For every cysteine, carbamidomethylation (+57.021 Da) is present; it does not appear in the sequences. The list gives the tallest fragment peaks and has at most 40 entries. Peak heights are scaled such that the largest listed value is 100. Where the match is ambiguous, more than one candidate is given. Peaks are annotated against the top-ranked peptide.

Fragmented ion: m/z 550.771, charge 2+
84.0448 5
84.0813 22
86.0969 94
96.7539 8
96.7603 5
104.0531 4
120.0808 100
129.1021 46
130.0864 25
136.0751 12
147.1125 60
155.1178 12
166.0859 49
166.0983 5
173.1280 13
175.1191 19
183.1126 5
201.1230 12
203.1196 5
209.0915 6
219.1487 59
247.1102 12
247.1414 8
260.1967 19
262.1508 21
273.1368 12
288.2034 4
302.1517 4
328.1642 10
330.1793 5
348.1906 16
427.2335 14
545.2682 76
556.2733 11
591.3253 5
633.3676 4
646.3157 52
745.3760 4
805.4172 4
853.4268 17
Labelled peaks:
84.0448	a1
120.0808	Imm-F
175.1191	y1
209.0915	b2
262.1508	y2
273.1368	y5++
328.1642	a3
330.1793	FVT-H2O internal
348.1906	FVT internal
545.2682	y5
556.2733	b5
646.3157	y6
745.3760	y7
Proposed peptides:
#1 [Gln->pyro-Glu]-QPFVTPGESR | confident, 99%
Theoretical neutral mass: 1099.5298 Da
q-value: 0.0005
From protein: AB hydrolase-1 domain-containing protein (TRIADDRAFT_64295, B3S950)
Residues: 202-211

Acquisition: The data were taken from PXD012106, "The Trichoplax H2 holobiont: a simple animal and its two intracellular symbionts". Material from Trichoplax sp. H2 was analysed. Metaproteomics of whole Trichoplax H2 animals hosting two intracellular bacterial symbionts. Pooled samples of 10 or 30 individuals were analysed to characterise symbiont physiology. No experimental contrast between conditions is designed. Conditions of this sample: material: whole animals. Proteolytic enzyme: trypsin. Acquired on Q Exactive with HCD.